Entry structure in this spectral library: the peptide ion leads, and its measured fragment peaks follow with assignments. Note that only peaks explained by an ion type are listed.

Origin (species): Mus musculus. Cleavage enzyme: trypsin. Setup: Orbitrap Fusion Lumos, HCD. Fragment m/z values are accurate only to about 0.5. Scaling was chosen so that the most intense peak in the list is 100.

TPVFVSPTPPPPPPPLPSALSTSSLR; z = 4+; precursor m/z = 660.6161
> 157.2 26 <y1-H2O>
> 175.2 28 <y1>
> 199.1 20 <b2>
> 445.3 36 <b4>
> 509.9 69 <y10^2+>
> 544.4 44 <b5>
> 563.3 46 <y5>
> 650.4 100 <y6>
> 651.4 43 <y6 isotope>
> 663.6 50 <y13^2+>
> 711.8 33 <y14^2+>
> 760.6 42 <y15^2+>
> 763.5 43 <y7>
> 809.1 41 <y16^2+>
> 811.5 51 <b16^2+ or b8-H2O>
> 829.4 56 <b8>
> 830.5 36 <b8 isotope>
> 903.5 14 <b18^2+ or y9-H2O>
> 921.5 38 <y9>
> 922.5 16 <y9 isotope>
> 1000.5 14 <y10-H2O>
> 1018.6 69 <y10>
> 1019.6 43 <y10 isotope>
> 1102.8 4 <b11-H2O>
> 1131.8 5 <y11>
> 1210.7 3 <y12-H2O>
> 1228.7 8 <y12>
> 1325.8 8 <y13>
> 1326.8 7 <y13 isotope>
> 1422.8 6 <y14>
> 1502.9 2 <y15-NH3>
Confidence: 0.99

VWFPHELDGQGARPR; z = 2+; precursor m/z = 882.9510
> 159.1 10 <imm. W>
> 175.1 19 <y1>
> 258.2 15 <a2>
> 272.2 27 <y2>
> 286.2 38 <b2>
> 667.1 100 <y12^2+>
> 740.7 36 <y13^2+>
> 741.4 74 <y7>
> 742.5 46 <y7 isotope>
> 839.5 66 <y8-NH3>
> 952.6 8 <y9-NH3>
> 969.6 7 <y9>
> 1024.5 28 <b8>
> 1315.7 13 <y12-NH3>
> 1332.8 7 <y12>
Confidence: 0.99

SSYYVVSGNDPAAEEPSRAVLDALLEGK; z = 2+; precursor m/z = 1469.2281
> 129.2 16 <y1-H2O>
> 136.1 97 <imm. Y>
> 147.1 35 <y1 or a2>
> 187.1 22 <y2-NH3>
> 204.1 79 <y2>
> 320.2 52 <b3-H2O>
> 333.3 44 <y3>
> 338.1 100 <b3>
> 446.4 41 <y4>
> 473.3 25 <a4>
> 501.2 70 <b4>
> 559.4 38 <y5>
> 572.3 35 <a5>
> 582.3 27 <b5-H2O>
> 600.2 23 <b5>
> 630.4 70 <y6>
> 631.4 37 <y6 isotope>
> 699.3 40 <b6>
> 858.5 14 <y8>
> 934.0 87 <y18^2+>
> 1040.7 17 <b20^2+>
> 1072.5 18 <b10>
> 1170.0 37 <y23^2+>
> 1369.0 24 <y13>
> 1866.1 15 <y18>
Confidence: 0.99

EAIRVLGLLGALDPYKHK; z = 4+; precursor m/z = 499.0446
> 129.1 100 <y1-H2O>
> 136.0 43 <imm. Y>
> 147.0 65 <y1>
> 201.2 63 <b2>
> 266.2 44 <y2-H2O>
> 284.2 47 <y2>
> 336.9 34 <y5^2+>
> 452.2 73 <b4-H2O>
> 515.0 61 <y9^2+>
> 551.4 53 <b5-H2O>
> 569.5 26 <b5>
> 654.5 29 <a6 or y5-H2O>
> 672.4 88 <y5>
> 673.4 42 <y5 isotope>
> 711.3 20 <a7>
> 721.5 76 <b7-H2O>
> 722.5 42 <b7-H2O isotope>
> 739.4 29 <b7>
> 787.5 30 <y6>
> 824.7 23 <a8>
> 834.5 49 <b8-H2O>
> 835.4 18 <b8-H2O isotope>
> 852.6 32 <b8>
> 900.5 20 <y7>
> 1028.6 11 <y9>
> 1029.6 5 <y9 isotope>
> 1188.7 12 <b12-H2O>
Confidence: 0.99